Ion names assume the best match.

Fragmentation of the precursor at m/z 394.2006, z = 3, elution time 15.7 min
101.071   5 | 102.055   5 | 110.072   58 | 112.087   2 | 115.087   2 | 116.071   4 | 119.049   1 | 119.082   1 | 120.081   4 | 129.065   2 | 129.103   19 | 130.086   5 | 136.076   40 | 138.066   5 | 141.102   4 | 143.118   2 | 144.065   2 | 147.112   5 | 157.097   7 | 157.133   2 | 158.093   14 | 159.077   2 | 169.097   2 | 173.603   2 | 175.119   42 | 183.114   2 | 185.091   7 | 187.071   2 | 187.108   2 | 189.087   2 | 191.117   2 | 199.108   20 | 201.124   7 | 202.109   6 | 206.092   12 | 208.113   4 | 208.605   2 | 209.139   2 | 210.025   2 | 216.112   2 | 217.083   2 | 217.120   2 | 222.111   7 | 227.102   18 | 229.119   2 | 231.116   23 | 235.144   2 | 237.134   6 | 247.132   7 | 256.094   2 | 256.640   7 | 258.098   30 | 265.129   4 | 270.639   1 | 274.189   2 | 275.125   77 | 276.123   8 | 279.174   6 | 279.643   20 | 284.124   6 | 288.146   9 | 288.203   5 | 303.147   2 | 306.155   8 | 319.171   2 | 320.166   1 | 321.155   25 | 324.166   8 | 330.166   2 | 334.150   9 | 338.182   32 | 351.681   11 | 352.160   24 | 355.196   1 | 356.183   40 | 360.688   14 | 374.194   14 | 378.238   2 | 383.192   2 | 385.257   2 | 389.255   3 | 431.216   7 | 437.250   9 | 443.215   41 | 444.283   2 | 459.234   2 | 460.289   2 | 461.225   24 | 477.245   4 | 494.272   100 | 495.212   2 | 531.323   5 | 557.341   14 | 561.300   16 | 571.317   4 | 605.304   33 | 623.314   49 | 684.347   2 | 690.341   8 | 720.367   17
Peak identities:
y1 +R	175.119
y2 +Y	338.182
y3 +V	437.250
y4 +G	494.272
y5 +E	623.314
y6 +P	720.367
y6^2	360.688
b2 +HH	275.125
b2^2	138.066
b3 +V	374.194
b4 +S	461.225
b4^2	231.116
b5^2 +P	279.643
y1-NH3	158.093
y2-NH3	321.155
y4-NH3	477.245
y5-H2O	605.304
y6-H2O^2	351.681
b3-H2O	356.183
b4-H2O	443.215
b4-H2O^2	222.111
b5-H2O^2	270.639
a2	247.132
GV-CO internal	129.103
GV internal	157.097
EG-CO internal	159.077
VS-H2O internal	169.097
SP internal	185.091
EG internal	187.071
VS internal	187.108
PE-CO internal	199.108
HV-CO internal	209.139
PE internal	227.102
HV internal	237.134
PEG internal	284.124
HVS-H2O internal	306.155
HVS internal	324.166
PEGV internal	383.192
immonium E	102.055
immonium H	110.072
immonium R-NH3	112.087
immonium Y	136.076
Putative peptide: HHVSPEGVYR
Posterior probability: 0.99
Runners-up: none in contention
Modified residues: none; Elemental formula: C52H77N17O15; Theoretical neutral mass: 1179.5785 Da; Precursor mass error: +1.2 ppm; Matched intensity: 75%; Bond coverage: 8 of 9; Observed mass: 1179.580 Da

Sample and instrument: The peptides result from digestion with trypsin. Instrument = Q Exactive.